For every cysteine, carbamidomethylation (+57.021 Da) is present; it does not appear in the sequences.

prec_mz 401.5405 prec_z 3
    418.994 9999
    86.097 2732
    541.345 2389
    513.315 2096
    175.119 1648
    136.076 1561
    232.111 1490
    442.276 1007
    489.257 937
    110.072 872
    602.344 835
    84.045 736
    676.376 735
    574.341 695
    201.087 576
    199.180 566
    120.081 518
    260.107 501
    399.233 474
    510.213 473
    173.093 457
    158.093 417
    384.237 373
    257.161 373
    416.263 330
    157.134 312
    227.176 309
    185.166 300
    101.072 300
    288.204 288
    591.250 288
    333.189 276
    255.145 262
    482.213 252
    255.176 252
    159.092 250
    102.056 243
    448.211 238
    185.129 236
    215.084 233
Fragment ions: 175.119 = y1+ +R, 288.204 = y2+ +L, 416.263 = y3+ +Q, 513.315 = y4+ +P, 257.161 = y4++, 676.376 = y5+ +Y, 158.093 = y1-NH3+, 399.233 = y3-NH3+, 510.213 = b4-NH3+, 101.072 = a1+, 84.045 = imm Q-NH3, 86.097 = imm L/I, 110.072 = imm H, 120.081 = imm F, 136.076 = imm Y
Hits:
1. QNFHYPQLR	almost certain
Calculated monoisotopic mass: 1201.5992 Da
Precursor mass error: +0.4 ppm
Matched intensity: 37%
Source protein: AMP nucleosidase (amn, A0A241XK26)
Location: 61-69
Precursor neutral mass: 1201.600 Da
Order taken from the database: Q1-H4

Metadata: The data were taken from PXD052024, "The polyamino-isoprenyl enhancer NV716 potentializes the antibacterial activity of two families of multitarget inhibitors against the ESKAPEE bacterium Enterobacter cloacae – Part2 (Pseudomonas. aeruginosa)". The sample is from Pseudomonas aeruginosa BWHPSA046. Sample details: strain: PAO1; material: total cell lysate; extract: streptavidin enrichment of desthiobiotin-clicked proteins. Protein cleavage by trypsin. Instrument = Q Exactive Plus. Peaks come from MaxQuant's processed lists, in which most multiply charged fragments are given as 1+.